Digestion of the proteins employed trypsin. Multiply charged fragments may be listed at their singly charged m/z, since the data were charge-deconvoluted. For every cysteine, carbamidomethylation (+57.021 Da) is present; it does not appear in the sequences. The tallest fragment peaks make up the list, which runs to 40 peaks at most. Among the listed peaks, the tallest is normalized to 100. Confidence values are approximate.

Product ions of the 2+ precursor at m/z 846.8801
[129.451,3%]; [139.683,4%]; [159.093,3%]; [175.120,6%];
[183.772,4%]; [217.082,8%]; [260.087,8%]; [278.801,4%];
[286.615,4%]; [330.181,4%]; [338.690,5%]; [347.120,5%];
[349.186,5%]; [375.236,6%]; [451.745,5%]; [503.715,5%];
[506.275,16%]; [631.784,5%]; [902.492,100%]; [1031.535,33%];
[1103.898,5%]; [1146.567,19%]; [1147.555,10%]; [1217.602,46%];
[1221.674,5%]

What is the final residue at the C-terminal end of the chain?
R = arginine.

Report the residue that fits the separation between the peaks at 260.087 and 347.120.
Gap 87.033: serine (S), residue mass 87.032.

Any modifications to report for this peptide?
No, none to report.

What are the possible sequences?
SGDSEADEPWIMTVR (99%)

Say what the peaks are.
{"Imm-W": 159.093, "y1": 175.120, "internal-SE": 217.082, "b3": 260.087, "b4": 347.120, "y3": 375.236, "y7(2+)": 451.745, "y4": 506.275, "y7": 902.492, "y8": 1031.535, "y9": 1146.567, "y10": 1217.602}

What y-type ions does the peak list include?
y1, y3, y4, y7, y8, y9 and y10.

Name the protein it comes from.
non-specific serine/threonine protein kinase (LOC118273005, A0A9R0D9S7, Spodoptera frugiperda), residues 395 to 409; number of other genes with the same peptide: 2.

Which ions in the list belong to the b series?
b3 and b4.